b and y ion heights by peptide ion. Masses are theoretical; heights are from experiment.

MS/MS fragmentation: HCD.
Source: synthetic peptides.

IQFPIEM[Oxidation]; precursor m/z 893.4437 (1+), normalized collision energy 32
(166.05, 70) y1
(242.15, 310) b2
(295.10, 300) y2
(389.22, 100) b3
(408.18, 70) y3
(486.27, 60) b4
(505.23, 1000) y4
(599.36, 20) b5
(652.30, 330) y5
(728.40, 10) b6

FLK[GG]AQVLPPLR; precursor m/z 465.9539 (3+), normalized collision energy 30
(175.12, 40) y1
(241.66, 120) y4^2
(261.16, 20) b2
(298.20, 10) y5^2
(351.70, 40) b5^2
(385.26, 100) y3
(401.23, 10) b6^2
(482.31, 1000) y4
(503.30, 30) b3
(574.33, 20) b4
(595.39, 80) y5
(694.46, 30) y6
(702.39, 170) b5
(801.46, 240) b6
(914.55, 10) b7

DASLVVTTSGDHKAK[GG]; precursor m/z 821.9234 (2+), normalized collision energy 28
(261.16, 190) y1
(274.10, 250) b3
(332.19, 110) y2
(387.19, 520) b4
(460.29, 90) y3
(486.26, 500) b5
(579.30, 140) y10^2
(597.35, 160) y4
(628.83, 130) y11^2
(728.89, 120) y13^2
(769.40, 200) y6
(856.43, 320) y7
(957.47, 410) y8
(1058.52, 1000) y9
(1157.59, 980) y10
(1256.66, 370) y11
(1311.65, 130) b13

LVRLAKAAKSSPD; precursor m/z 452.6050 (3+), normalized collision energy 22
(134.04, 50) y1
(213.16, 60) b2
(231.10, 740) y2
(277.19, 50) b5^2
(318.13, 50) y3
(338.17, 380) y7^2
(341.24, 660) b6^2
(369.26, 40) b3
(376.76, 520) b7^2
(412.28, 90) b8^2
(476.33, 100) b9^2
(482.34, 50) b4
(519.84, 110) b10^2
(533.26, 150) y5
(553.38, 520) b5
(563.36, 1000) b11^2
(572.33, 140) y11^2
(604.29, 450) y6
(621.86, 130) y12^2
(675.33, 670) y7
(681.48, 280) b6
(803.43, 60) y8

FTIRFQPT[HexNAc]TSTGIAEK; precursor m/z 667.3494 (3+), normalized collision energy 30
(147.11, 440) y1
(249.12, 100) b2
(276.16, 330) y2
(347.19, 700) y3
(397.22, 50) b6^2
(460.28, 40) y4
(517.30, 210) y5
(518.31, 150) b4
(618.35, 210) y6
(665.38, 40) b5
(705.38, 290) y7
(793.44, 1000) b6
(806.43, 290) y8
(876.46, 50) y14^2
(890.49, 520) b7

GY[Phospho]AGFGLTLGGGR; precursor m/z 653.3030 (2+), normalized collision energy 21
(175.12, 30) y1
(232.14, 50) y2
(289.16, 120) y3
(301.06, 450) b2
(346.18, 630) y4
(372.10, 510) b3
(429.12, 240) b4
(459.27, 340) y5
(503.28, 160) y11^2
(560.32, 740) y6
(576.19, 520) b5
(624.79, 40) y12^2
(633.21, 150) b6
(673.40, 180) y7
(730.42, 1000) y8
(746.29, 420) b7
(847.34, 150) b8
(877.49, 240) y9
(934.51, 550) y10
(960.42, 220) b9
(1005.55, 400) y11
(1017.44, 60) b10
(1074.47, 30) b11
(1131.49, 20) b12

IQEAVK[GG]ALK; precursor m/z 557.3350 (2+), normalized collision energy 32
(147.11, 120) y1
(242.15, 360) b2
(260.20, 70) y2
(331.23, 120) y3
(371.19, 90) b3
(372.24, 10) y6^2
(442.23, 30) b4
(484.28, 30) b8^2
(500.79, 50) y8^2
(573.37, 250) y4
(672.44, 160) y5
(743.48, 320) y6
(872.52, 1000) y7
(1000.58, 130) y8

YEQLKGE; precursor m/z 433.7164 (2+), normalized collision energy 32
(148.06, 70) y1
(205.08, 90) y2
(293.11, 320) b2
(333.18, 1000) y3
(421.17, 110) b3
(446.26, 420) y4
(574.32, 260) y5
(703.36, 280) y6

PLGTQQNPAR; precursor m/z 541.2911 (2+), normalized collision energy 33
(175.12, 70) y1
(211.14, 210) b2
(268.17, 80) b3
(343.21, 130) y3
(357.19, 20) y6^2
(369.21, 40) b4
(407.71, 20) y7^2
(457.25, 90) y4
(492.76, 60) y9^2
(497.27, 20) b5
(585.31, 150) y5
(625.33, 20) b6
(713.37, 150) y6
(739.37, 30) b7
(814.42, 100) y7
(871.44, 1000) y8
(984.52, 290) y9

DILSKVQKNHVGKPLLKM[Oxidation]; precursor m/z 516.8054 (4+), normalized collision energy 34
(166.05, 220) y1
(229.12, 310) b2
(294.15, 110) y2
(309.19, 150) y5^2
(342.20, 30) b3
(346.88, 10) y9^3
(401.75, 20) y7^2
(407.23, 70) y3
(451.28, 50) y8^2
(503.30, 20) y13^3
(519.81, 60) y9^2
(520.32, 90) y4
(546.00, 120) y14^3
(575.01, 420) y15^3
(576.83, 40) y10^2
(582.33, 30) b10^2
(612.70, 1000) y16^3
(617.37, 210) y5
(631.86, 10) b11^2
(640.88, 30) y11^2
(704.91, 80) y12^2
(724.42, 30) b13^2
(745.46, 20) y6
(754.44, 150) y13^2
(802.49, 130) y7
(818.49, 40) y14^2
(862.01, 30) y15^2
(901.55, 30) y8

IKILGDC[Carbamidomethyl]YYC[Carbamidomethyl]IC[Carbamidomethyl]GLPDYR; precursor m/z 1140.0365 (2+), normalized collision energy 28
(175.12, 100) y1
(242.19, 300) b2
(338.18, 1000) y2
(355.27, 430) b3
(453.21, 20) y3
(468.35, 120) b4
(525.38, 60) b5
(550.26, 900) y4
(640.40, 180) b6
(663.35, 20) y5
(720.37, 220) y6
(800.43, 60) b7
(880.40, 340) y7
(962.90, 30) y15^2
(993.48, 130) y8
(1019.45, 40) y16^2
(1083.49, 60) y17^2
(1126.56, 110) b9
(1153.51, 240) y9
(1286.59, 60) b10
(1316.58, 220) y10
(1399.67, 80) b11
(1479.64, 70) y11
(1639.67, 80) y12
(1729.81, 90) b14
(1754.70, 20) y13
(1811.72, 80) y14

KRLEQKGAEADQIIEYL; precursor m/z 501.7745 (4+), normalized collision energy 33
(132.10, 700) y1
(285.20, 20) b2
(295.17, 450) y2
(409.55, 70) b11^3
(424.21, 10) y3
(452.24, 180) b12^3
(456.27, 20) b8^2
(489.94, 10) b13^3
(520.80, 40) b9^2
(527.33, 30) b4
(556.31, 80) b10^2
(613.83, 270) b11^2
(655.39, 30) b5
(677.86, 1000) b12^2
(734.40, 730) b13^2
(783.48, 30) b6
(790.94, 110) b14^2
(855.46, 80) b15^2
(911.54, 10) b8
(1040.58, 10) b9

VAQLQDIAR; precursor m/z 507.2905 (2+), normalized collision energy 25
(171.11, 390) b2
(175.12, 90) y1
(246.16, 200) y2
(299.17, 570) b3
(301.67, 40) y5^2
(358.21, 20) y6^2
(359.24, 100) y3
(412.26, 160) b4
(422.24, 670) y7^2
(457.76, 330) y8^2
(474.27, 370) y4
(540.31, 50) b5
(602.33, 760) y5
(655.34, 20) b6
(715.41, 1000) y6
(768.43, 20) b7
(839.46, 20) b8
(843.47, 540) y7
(914.51, 230) y8